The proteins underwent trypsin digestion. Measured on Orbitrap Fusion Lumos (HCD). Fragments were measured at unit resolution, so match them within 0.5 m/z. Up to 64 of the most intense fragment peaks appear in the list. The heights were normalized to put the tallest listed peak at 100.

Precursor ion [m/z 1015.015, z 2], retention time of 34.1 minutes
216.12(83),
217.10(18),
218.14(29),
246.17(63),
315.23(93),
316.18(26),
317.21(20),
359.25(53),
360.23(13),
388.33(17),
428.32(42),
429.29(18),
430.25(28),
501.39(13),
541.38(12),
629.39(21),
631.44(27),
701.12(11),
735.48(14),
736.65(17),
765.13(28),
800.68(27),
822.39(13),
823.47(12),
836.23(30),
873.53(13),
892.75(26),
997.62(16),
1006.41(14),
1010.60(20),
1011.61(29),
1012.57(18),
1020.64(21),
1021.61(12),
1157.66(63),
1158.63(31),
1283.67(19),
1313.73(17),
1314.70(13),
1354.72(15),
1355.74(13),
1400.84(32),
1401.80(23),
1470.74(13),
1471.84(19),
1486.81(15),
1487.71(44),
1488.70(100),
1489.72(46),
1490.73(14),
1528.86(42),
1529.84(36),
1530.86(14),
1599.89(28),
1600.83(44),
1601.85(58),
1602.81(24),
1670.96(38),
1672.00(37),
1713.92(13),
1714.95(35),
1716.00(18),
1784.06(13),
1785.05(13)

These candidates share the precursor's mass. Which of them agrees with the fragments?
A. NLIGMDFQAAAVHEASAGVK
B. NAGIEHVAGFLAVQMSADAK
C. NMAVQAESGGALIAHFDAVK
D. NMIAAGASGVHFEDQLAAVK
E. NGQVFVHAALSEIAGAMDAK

The answer is NMIAAGASGVHFEDQLAAVK, option D. Matched b and y ions by option: 3 for A, 1 for B, 5 for C, 23 for D and 1 for E.

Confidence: very strong, 99%
Assignments: 218.14 a2 | 246.17 b2 or y2 | 359.25 b3 | 360.23 b3 iso1 | 388.33 y4 | 430.25 b4 | 501.39 y5 or b5 | 541.38 b6-NH3 | 629.39 b7 or y6 | 701.12 y13(2+) or b14(2+) | 736.65 y14(2+) | 765.13 y15(2+) or b15(2+) | 800.68 y16(2+) | 836.23 y17(2+) | 873.53 y8 | 892.75 y18(2+) or b18(2+) | 1006.41 p-H2O(2+) | 1020.64 y9 | 1021.61 y9 iso1 | 1157.66 y10 | 1158.63 y10 iso1 | 1313.73 y12 | 1314.70 y12 iso1 | 1400.84 y13 | 1401.80 y13 iso1 | 1471.84 y14 | 1528.86 y15 | 1529.84 y15 iso1 | 1599.89 y16 | 1670.96 y17 | 1672.00 y17 iso1 | 1784.06 y18 | 1785.05 y18 iso1